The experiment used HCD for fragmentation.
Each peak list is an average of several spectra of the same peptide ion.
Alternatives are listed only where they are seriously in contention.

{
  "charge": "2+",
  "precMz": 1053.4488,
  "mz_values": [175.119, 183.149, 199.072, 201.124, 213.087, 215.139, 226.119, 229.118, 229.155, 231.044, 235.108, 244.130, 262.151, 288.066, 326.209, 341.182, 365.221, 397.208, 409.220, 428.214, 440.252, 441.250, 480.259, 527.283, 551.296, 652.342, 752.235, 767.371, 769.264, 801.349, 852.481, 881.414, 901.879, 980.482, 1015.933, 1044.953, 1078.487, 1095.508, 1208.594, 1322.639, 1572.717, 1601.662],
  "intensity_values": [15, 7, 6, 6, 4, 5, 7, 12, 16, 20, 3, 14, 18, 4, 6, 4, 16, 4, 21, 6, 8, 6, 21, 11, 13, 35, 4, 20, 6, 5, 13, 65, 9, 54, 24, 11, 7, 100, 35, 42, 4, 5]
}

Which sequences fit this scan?
LDFC[Glutathione]NLDVNDTAAFSR
Probability correct: 0.99

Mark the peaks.
175.119 y1+
201.124 a2+
226.119 internal TAA-H2O
229.118 b2+
235.108 internal FS
244.130 internal TAA
262.151 y2+
409.220 y3+
480.259 y4+
551.296 y5+
652.342 y6+
767.371 y7+
881.414 y8+
980.482 y9+
1078.487 y10-NH3+
1095.508 y10+
1208.594 y11+
1322.639 y12+

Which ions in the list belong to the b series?
b2.

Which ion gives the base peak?
The signal at m/z 1095.508 is annotated y10+: the last 10 residues (DVNDTAAFSR), charge 1+.